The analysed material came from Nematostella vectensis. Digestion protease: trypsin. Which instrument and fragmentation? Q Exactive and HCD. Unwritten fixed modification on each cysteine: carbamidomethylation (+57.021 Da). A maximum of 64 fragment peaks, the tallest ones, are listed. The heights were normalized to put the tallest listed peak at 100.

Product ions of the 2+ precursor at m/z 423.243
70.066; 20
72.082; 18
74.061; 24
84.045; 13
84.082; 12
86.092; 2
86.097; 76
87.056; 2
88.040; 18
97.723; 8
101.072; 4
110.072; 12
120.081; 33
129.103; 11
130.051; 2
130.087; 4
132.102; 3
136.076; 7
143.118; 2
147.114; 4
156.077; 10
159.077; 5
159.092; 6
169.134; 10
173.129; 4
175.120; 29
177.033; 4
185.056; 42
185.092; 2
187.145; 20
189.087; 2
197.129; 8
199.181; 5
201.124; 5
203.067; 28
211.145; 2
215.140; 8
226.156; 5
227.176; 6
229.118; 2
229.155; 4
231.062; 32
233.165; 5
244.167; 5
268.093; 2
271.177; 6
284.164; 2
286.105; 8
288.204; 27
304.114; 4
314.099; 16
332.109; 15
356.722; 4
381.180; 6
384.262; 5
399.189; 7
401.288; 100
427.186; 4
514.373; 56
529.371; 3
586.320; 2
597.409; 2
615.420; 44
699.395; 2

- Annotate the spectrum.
  175.120 y1, 288.204 y2, 401.288 y3, 514.373 y4, 615.420 y5, 231.062 b2, 332.109 b3, 271.177 y2-NH3, 384.262 y3-NH3, 597.409 y5-H2O, 356.722 y6-H2O 2+, 314.099 b3-H2O, 427.186 b4-H2O, 88.040 a1, 203.067 a2, 304.114 a3, 187.145 int TI-CO, 197.129 int TI-H2O, 199.181 int IL-CO, 215.140 int TI, 227.176 int IL, 74.061 immonium T, 86.097 immonium L/I

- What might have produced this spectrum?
  DDTILLR, 0.98

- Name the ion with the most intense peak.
  The peak at m/z 401.288 belongs to y3, i.e. the last 3 residues (LLR), charge 1+.

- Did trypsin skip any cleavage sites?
  Zero missed sites.

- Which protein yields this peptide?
  Heat shock protein 60 (NEMVEDRAFT_v1g178049, A7RHS7), residues 363 to 369.